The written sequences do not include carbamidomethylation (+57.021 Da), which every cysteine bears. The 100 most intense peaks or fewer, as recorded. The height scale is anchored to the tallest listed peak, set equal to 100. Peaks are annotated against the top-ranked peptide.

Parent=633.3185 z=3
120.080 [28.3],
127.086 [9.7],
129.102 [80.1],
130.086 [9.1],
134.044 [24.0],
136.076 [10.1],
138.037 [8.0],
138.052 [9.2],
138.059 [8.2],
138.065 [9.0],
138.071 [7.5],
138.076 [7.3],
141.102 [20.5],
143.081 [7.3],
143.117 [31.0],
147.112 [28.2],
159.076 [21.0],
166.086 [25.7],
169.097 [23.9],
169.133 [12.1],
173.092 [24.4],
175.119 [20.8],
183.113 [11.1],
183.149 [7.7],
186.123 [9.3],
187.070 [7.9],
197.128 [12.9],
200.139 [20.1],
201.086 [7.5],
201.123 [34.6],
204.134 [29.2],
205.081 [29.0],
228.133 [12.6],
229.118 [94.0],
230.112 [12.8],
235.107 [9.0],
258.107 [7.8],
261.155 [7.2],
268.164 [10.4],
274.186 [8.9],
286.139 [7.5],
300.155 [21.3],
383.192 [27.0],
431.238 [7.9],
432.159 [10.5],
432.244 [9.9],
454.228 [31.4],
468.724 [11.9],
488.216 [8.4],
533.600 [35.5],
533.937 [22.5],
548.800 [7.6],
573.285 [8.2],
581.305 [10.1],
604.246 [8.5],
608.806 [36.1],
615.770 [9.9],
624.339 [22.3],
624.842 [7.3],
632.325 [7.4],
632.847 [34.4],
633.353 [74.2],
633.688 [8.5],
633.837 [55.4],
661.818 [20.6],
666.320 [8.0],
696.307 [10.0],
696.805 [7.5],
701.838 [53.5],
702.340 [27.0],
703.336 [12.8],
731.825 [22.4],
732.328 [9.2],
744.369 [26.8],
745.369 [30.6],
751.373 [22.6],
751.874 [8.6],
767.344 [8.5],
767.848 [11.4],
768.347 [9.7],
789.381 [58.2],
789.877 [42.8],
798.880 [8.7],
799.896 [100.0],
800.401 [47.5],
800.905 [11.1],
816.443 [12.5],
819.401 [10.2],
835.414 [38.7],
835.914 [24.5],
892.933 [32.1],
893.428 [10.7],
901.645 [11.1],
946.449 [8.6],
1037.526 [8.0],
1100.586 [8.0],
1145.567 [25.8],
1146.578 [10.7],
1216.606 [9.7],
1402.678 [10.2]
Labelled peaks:
147.112	y1 +K
204.134	y2 +G
432.244	y4 +VE
1145.567	y10
573.285	y10++
1216.606	y11 +A
608.806	y11++
666.320	y12++ +D
1402.678	y13 +A
701.838	y13++
751.373	y14++ +V
799.896	y15++ +P
533.600	y15+++
835.414	y16++ +A
892.933	y17++ +D
229.118	b2 +ID
300.155	b3 +A
129.102	y1-H2O
130.086	y1-NH3
186.123	y2-H2O
201.123	a2
258.107	int ADA
268.164	int APV
286.139	int VAD
383.192	int DAPV
454.228	int PVADA
533.937	y15+++ M+1
702.340	y13++ M+1
751.874	y14++ M+1
800.401	y15++ M+1
800.905	y15++ M+2
835.914	y16++ M+1
893.428	y17++ M+1
1146.578	y10 M+1
Peptide matches:
1. IDAPVADAPEKTEEVEGK, 0.99
Calculated monoisotopic mass: 1896.9317 Da
Error: +1.1 ppm
Matched intensity: 47%
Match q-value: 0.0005
Protein: MBD domain-containing protein (LOC123122702, A0A3B6MXQ8)
Position in protein: 275-292
Species: Triticum aestivum
Observed mass: 1896.934 Da

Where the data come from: Source organism: Triticum aestivum. Conditions of this sample: material: leaf. The peptides result from digestion with trypsin. The instrument was Orbitrap Fusion.